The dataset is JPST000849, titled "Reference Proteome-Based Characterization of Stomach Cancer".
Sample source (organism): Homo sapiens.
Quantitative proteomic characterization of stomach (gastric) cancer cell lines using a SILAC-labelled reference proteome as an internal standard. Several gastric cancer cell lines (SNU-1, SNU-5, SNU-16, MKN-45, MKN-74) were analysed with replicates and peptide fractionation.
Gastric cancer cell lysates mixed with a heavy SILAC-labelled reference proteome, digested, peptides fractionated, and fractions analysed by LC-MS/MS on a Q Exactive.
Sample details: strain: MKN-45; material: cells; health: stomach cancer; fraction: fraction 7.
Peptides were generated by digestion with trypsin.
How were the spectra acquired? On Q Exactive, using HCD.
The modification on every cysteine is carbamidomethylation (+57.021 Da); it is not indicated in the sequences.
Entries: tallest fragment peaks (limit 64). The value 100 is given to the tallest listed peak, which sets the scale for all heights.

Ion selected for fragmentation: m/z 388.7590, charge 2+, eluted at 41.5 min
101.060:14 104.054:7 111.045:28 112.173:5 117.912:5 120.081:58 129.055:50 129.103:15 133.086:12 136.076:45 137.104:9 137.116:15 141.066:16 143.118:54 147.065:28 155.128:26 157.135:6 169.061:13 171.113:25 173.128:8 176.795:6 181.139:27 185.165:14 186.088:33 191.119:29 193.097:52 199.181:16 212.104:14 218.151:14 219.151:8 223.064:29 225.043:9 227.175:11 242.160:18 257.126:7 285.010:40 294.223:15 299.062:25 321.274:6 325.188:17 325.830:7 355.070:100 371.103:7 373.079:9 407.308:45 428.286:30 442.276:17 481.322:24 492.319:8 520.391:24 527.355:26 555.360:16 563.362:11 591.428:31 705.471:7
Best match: ANALLIR[+6.0201]
Match confidence: firm
Chemical formula: C28[13C]6H63N11O9
Backbone bonds with an ion: 6 of 6
Protein: Guanine nucleotide-binding protein subunit alpha-11 (GNA11, P29992)
Position in protein: 108-114
Organism: Homo sapiens
Precursor neutral mass: 775.503 Da
Order taken from the database: none
Assignments: 169.061 (b2-NH3); 181.139 (y1); 186.088 (b2); 257.126 (b3); 294.223 (y2); 407.308 (y3); 520.391 (y4); 591.428 (y5); 705.471 (y6)